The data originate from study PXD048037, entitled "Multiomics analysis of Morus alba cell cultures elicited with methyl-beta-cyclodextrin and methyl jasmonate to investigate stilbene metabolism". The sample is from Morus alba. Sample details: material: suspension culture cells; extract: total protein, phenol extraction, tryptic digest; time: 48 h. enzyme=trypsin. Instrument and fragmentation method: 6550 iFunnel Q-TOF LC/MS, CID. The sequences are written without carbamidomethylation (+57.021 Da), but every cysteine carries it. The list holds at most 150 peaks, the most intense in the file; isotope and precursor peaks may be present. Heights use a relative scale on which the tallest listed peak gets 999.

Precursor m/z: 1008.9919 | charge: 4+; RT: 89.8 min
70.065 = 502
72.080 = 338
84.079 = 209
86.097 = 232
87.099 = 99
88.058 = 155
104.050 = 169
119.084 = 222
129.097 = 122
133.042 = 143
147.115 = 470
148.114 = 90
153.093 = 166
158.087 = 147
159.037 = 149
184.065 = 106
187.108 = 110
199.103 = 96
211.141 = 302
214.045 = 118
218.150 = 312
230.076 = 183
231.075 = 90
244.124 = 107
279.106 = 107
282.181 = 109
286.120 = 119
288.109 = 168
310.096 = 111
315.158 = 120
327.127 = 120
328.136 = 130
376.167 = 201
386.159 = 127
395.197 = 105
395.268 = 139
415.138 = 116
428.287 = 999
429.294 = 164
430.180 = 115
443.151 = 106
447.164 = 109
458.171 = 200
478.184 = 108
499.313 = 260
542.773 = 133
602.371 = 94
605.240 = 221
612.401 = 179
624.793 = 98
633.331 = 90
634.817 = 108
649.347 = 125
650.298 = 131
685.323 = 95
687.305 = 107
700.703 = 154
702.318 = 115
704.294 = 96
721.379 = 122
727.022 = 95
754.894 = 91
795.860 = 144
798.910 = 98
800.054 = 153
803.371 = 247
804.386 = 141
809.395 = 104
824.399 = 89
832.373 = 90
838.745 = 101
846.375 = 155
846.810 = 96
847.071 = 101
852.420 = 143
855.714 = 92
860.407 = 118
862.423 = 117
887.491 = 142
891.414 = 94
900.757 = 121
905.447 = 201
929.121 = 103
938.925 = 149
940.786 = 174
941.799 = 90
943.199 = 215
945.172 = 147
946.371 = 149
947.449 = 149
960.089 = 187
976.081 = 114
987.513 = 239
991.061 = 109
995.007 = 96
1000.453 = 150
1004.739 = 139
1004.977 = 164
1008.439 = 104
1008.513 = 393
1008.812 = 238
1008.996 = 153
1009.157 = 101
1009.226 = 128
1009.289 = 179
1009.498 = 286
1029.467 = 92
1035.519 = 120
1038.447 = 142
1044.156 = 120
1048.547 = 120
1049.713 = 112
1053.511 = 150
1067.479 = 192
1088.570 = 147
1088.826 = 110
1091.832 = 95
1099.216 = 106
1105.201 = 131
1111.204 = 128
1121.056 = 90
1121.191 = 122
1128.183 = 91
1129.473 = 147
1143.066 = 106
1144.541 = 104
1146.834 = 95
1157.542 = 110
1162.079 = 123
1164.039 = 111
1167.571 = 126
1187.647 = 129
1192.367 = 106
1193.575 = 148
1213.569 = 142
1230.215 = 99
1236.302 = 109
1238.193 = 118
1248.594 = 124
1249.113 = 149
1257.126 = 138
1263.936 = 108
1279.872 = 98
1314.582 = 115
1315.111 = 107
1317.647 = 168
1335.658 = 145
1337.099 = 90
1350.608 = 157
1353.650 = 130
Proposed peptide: [Carbamyl]-DAPMFVVGVNEHEYKPELDIVSNASCTTNCLAPLAK (prob. 90%)
PTMs: carbamylation on the N-terminus
Precursor mass error: +7.9 ppm
Observed mass: 4031.938 Da
Stretches of unproven order: V9-I20, N23-A24, T28-C30, P33-L34
Marked peaks:
147.115 → y1 +K
218.150 → y2 +A
428.287 → y4 +PL
499.313 → y5 +A
612.401 → y6 +L
987.513 → y9 +TNC
1088.570 → y10 +T
1248.594 → y11 +C
624.793 → y11 2+
1335.658 → y12 +S
804.386 → y15 2+ +SNA
159.037 → b1 +[Carbamyl]-D
230.076 → b2 +A
327.127 → b3 +P
458.171 → b4 +M
605.240 → b5 +F
704.294 → b6 +V
803.371 → b7 +V
860.407 → b8 +G
1164.039 → b20 2+
1213.569 → b21 2+ +V
809.395 → b21 3+
1257.126 → b22 2+ +S
929.121 → b25 3+ +NAS
1317.647 → y12-H2O
795.860 → y15-NH3 2+
1004.739 → parent-NH3 4+
282.181 → internal-LAP
376.167 → internal-PMF
70.065 → P immonium
72.080 → V immonium
84.079 → K-NH3 immonium
86.097 → L/I immonium
104.050 → M immonium
133.042 → C(cam) immonium